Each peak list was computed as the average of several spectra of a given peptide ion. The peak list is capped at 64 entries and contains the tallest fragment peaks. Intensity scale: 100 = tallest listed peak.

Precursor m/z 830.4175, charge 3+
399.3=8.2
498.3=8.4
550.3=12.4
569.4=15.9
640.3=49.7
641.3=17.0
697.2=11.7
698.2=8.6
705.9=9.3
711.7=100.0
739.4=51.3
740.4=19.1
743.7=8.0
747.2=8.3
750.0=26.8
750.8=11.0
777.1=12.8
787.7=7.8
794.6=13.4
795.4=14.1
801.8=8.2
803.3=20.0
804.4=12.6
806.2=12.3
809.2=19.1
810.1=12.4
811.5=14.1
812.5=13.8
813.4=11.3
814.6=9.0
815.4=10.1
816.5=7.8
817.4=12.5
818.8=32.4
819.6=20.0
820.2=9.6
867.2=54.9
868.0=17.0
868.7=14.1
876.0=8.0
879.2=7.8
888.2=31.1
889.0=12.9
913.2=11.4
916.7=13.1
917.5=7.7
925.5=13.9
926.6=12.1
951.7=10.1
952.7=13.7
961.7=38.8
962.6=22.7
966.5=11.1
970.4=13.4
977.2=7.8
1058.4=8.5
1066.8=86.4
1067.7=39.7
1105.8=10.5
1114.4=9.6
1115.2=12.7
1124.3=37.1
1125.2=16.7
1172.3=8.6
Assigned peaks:
y_3 399.3
y_4 498.3
y_5 569.4
y_6 640.3
y_7 739.4
y_9 966.5
y_14++ 809.2
y_16++ 888.2
y_17++ 961.7
y_19++ 1066.8
y_19+++ 711.7
y_20++ 1124.3
y_20+++ 750.0
y_21+++ 787.7
b_15++ 876.0
b_16++ 925.5
y_16-H2O++ 879.2
b_5-H2O 550.3
b_15-H2O++ 867.2
y_6 iso1 641.3
y_7 iso1 740.4
Putative peptide: EIDPIFGTMKDFENLVAAVHDK
Est. probability: 0.99
Could also be: nothing close
Chemical formula: C112H173N27O35S | Explained intensity: 52% | Bond coverage: 12 of 21 | From protein: Amino acid transporter heavy chain SLC3A1 (Slc3a1, Q64319) | Location: 179-200

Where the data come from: In terms of species, the sample is from Rattus norvegicus. Acquired with CID fragmentation. MS2 resolution: low (0.5 m/z tolerance).